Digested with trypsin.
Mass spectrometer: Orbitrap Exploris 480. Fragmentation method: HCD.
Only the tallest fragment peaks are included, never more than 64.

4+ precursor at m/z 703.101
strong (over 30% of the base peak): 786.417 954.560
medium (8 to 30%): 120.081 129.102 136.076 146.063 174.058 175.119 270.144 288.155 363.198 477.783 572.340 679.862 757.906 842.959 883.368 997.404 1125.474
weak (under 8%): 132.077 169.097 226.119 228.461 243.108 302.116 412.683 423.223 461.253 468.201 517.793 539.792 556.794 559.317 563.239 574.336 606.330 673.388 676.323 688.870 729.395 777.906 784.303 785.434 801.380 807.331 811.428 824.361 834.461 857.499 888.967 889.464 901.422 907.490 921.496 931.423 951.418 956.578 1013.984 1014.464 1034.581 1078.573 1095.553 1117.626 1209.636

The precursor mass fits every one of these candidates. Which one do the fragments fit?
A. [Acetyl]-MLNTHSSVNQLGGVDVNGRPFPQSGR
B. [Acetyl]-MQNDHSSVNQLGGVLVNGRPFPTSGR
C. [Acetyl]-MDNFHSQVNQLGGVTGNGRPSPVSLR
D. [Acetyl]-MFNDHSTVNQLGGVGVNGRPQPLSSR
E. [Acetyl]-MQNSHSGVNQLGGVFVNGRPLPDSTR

E - [Acetyl]-MQNSHSGVNQLGGVFVNGRPLPDSTR. The matched b and y ions number 2 for A, 3 for B, 2 for C, 3 for D and 15 for E.

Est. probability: 99%
Fragment assignments:
imm. F: 120.081
a1: 146.063
b1: 174.058
y1: 175.119
int. QN: 243.108
b2: 302.116
y3: 363.198
int. PLPD: 423.223
y10 2+: 556.794
b10 2+: 563.239
y11 2+: 606.330
y12 2+: 679.862
y13 2+: 729.395
y14 2+: 757.906
y15-NH3 2+: 777.906
b7: 784.303
y15 2+: 786.417
y16 2+: 842.959
b8: 883.368
y10-NH3: 1095.553
b10: 1125.474
Another precursor seems to contribute: KPGYHAPVALLNDIPQSTEQYDPFAEHRPPK (5+, m/z 703.96): y7 834.461, b9 921.496, b10 1034.581, y9 1078.573